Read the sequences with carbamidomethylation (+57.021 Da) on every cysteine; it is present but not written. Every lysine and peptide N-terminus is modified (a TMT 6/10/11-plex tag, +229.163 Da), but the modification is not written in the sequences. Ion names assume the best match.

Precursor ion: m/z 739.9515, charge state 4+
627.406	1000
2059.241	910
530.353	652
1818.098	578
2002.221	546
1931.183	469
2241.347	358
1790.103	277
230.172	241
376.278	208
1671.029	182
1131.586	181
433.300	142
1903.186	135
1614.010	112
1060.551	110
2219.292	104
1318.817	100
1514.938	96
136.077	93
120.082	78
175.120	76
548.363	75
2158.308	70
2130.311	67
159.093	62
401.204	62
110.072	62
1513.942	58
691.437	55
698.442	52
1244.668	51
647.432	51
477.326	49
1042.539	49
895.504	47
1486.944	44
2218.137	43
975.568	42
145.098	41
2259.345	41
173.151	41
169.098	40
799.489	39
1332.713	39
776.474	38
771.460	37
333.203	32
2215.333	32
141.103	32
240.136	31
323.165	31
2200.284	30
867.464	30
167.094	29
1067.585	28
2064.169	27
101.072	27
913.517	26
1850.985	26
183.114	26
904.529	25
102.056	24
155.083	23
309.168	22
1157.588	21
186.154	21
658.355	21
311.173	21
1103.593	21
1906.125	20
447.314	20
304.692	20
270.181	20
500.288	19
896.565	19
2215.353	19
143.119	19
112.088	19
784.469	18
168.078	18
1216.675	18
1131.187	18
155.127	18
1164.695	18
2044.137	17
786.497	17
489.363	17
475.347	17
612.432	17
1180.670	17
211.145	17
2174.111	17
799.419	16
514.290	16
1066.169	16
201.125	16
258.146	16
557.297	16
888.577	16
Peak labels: 376.278 y1 +K | 433.300 y2 +G | 530.353 y3 +P | 627.406 y4 +P | 698.442 y5 +A | 799.489 y6 +T | 1318.817 b5 | 1514.938 b7 +PV | 1614.010 b8 +V | 1671.029 b9 +G | 1818.098 b10 +F | 1931.183 b11 +I | 2002.221 b12 +A | 2059.241 b13 +G | 2158.308 b14 +V | 2259.345 b15 +T | 2241.347 b15-H2O | 1486.944 a7 | 1790.103 a10 | 1903.186 a11 | 2130.311 a14 | 141.103 AP-CO internal | 155.083 PG internal | 169.098 AP internal | 183.114 VT-H2O internal | 201.125 VT internal | 240.136 GVT-H2O internal | 258.146 GVT internal | 500.288 PVVGF internal | 102.056 Imm-E | 120.082 Imm-F | 230.172 tag ion
Peptide: ENMKKPVVGFIAGVTAPPGK 0.99
PTMs: only the fixed ones | Intensity explained: 73% | Backbone bonds with an ion: 14 of 19 | Protein match: Succinate--CoA ligase [ADP-forming] subunit alpha (sucD, Q0KE74) | Position in protein: 229-248 | Precursor neutral mass: 2955.777 Da | Order not shown by the fragments: E1-K5, P6-V7

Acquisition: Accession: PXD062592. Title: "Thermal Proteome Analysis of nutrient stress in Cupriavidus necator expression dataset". Source organism: Cupriavidus necator H16. Conditions of this sample: strain: H16; material: cells. Peptides were produced with trypsin as the protease. Spectra were acquired on Q Exactive. The software merged each recognised isotope cluster into one peak at charge 1.